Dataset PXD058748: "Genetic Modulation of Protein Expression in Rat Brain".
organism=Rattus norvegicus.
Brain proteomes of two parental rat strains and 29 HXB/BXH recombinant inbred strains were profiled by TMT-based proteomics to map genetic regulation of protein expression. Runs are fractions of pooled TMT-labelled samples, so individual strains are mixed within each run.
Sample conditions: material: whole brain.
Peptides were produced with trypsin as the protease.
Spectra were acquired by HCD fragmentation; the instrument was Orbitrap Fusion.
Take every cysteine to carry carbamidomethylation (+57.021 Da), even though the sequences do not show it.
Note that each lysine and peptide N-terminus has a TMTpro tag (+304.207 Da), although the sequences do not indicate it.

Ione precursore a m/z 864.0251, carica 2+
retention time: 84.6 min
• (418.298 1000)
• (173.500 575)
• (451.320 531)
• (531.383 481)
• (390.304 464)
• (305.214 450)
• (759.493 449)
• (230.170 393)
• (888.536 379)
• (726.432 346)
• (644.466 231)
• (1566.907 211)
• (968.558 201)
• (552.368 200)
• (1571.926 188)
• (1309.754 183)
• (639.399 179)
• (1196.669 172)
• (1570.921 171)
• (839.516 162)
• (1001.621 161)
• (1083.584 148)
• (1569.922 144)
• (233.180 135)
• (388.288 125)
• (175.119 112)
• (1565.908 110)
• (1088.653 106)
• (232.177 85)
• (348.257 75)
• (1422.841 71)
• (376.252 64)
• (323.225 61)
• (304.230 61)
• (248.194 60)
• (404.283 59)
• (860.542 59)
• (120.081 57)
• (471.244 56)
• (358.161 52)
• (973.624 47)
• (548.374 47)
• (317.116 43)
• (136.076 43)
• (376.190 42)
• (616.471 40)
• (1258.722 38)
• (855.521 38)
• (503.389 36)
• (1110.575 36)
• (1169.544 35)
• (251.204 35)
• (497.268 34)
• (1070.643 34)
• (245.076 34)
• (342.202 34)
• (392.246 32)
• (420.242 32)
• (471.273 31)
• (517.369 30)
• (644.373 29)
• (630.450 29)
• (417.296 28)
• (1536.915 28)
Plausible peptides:
#1 ILLDELSSTK [firm, 99%]
Modifications: only the fixed ones
Elemental formula: C65[13C]14H137N13[15N]4O24
Theoretical neutral mass: 1726.0373 Da
Intensity explained: 65%
Cleavages seen: 9 of 9
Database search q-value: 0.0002
Protein: Protein prenyltransferase alpha subunit repeat containing 1 (Ptar1, D3ZWG9)
Location: 299-308
Protein's organism: Rattus norvegicus
Observed mass: 1726.036 Da
Order not shown by the fragments: none
Fragment ions: [(245.076, "DE internal"), (305.214, "tag ion"), (342.202, "LLD internal"), (358.161, "LDE internal"), (390.304, "a1"), (418.298, "b1"), (451.320, "y1"), (471.244, "LLDE internal"), (503.389, "a2"), (531.383, "b2"), (552.368, "y2"), (616.471, "a3"), (639.399, "y3"), (644.466, "b3"), (726.432, "y4"), (759.493, "b4"), (839.516, "y5"), (860.542, "a5"), (888.536, "b5"), (968.558, "y6"), (973.624, "a6"), (1001.621, "b6"), (1070.643, "b7-H2O"), (1083.584, "y7"), (1088.653, "b7"), (1196.669, "y8"), (1258.722, "b9-H2O"), (1309.754, "y9")]